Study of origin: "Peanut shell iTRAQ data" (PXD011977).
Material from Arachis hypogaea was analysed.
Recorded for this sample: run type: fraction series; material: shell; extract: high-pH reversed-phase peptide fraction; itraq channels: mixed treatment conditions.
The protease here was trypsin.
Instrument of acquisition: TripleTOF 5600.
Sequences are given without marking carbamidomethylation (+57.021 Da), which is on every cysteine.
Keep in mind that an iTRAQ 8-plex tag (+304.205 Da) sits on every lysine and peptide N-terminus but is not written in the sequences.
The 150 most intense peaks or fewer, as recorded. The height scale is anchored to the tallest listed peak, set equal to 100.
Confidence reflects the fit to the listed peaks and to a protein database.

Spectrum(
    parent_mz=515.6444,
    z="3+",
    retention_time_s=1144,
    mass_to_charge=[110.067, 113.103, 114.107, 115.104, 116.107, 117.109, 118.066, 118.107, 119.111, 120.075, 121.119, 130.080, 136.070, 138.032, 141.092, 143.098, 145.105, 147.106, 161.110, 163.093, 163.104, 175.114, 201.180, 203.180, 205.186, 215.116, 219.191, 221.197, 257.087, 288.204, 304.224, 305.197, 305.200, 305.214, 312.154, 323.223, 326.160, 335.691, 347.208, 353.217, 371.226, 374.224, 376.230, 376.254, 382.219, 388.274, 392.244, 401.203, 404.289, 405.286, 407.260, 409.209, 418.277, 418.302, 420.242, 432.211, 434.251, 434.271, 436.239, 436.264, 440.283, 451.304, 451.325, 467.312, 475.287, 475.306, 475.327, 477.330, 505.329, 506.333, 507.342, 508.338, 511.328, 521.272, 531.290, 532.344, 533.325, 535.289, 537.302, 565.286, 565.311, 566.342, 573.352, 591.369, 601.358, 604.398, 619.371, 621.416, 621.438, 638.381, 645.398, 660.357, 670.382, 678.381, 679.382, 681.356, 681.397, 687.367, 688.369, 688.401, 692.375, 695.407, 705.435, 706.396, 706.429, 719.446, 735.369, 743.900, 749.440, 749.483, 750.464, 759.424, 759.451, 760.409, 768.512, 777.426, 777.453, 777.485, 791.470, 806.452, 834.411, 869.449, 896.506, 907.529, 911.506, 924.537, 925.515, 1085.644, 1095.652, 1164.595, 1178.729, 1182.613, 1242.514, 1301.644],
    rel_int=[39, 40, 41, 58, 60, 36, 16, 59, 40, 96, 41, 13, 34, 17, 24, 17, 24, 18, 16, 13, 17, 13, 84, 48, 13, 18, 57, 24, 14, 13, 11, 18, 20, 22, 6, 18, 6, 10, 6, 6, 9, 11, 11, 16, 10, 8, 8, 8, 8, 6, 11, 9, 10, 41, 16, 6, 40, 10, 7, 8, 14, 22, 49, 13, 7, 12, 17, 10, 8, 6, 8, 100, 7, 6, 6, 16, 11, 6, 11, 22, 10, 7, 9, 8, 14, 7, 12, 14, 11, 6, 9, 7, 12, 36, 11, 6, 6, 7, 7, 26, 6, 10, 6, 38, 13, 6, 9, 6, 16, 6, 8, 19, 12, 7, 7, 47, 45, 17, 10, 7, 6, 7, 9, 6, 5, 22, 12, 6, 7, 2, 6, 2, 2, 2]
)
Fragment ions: y1 +K = 451.33; y2 +G = 508.34; y3 +I = 621.42; y4 +F = 768.51; b1 +L = 418.30; b2 +G = 475.33; b3 +G = 532.34; b4 +S = 619.37; b5 +S = 706.40; b6 +A = 777.45; y3-NH3 = 604.40; y4-NH3++ = 376.23; b4-H2O = 601.36; b5-H2O = 688.40; b6-H2O = 759.42; whole tag = 305.21; reporter = 113.10; reporter = 114.11; reporter = 115.10; reporter = 116.11; reporter = 117.11; reporter = 118.11; reporter = 119.11; reporter = 121.12
Possible peptides:
1. LGGSSAFIGK (very high, 99%)
Modifications: only the fixed ones
Elemental formula: C56[13C]14H117N17[15N]2O19
Calculated monoisotopic mass: 1543.9184 Da
Error: -4.5 ppm
Backbone bonds with an ion: 9 of 9
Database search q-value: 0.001
Observed mass: 1543.911 Da
Order not fixed by the main ion series: none